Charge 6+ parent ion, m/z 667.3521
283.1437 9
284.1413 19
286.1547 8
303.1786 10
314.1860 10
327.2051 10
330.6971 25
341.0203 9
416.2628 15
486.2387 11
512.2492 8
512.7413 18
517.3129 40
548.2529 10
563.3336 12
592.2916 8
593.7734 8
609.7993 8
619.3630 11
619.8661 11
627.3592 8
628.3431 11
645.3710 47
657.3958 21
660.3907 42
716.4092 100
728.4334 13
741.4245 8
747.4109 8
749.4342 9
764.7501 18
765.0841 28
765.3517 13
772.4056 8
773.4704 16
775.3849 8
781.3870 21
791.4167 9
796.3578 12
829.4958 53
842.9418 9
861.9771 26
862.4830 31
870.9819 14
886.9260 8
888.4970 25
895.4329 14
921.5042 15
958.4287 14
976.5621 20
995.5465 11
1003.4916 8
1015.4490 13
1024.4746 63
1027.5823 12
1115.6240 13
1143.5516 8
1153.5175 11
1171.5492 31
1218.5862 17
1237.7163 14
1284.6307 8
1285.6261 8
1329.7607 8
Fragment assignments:
- y6, 657.3958
- y7 +A, 728.4334
- y10 +EAV, 1027.5823
- y12 +PL, 1237.7163
- y12^2+, 619.3630
- y14^2+ +PF, 741.4245
- y17^2+ +PGS, 861.9771
- b6, 772.4056
- b10, 1218.5862
- b10^2+, 609.7993
- y12^2+ isotope, 619.8661
- y17^2+ isotope, 862.4830
Interpretation: FLPREEGPYEVEVTYDGVPVPGSPFPLEAVAPTKPSK
ID confidence: uncertain, 60%
Other possibilities: something unlisted [uncertain, 40%]
Precursor neutral mass: 3998.069 Da

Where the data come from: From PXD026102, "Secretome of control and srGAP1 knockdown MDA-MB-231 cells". The sample was prepared from Homo sapiens. For digestion, trypsin was used. Instrument for these spectra: Q Exactive HF.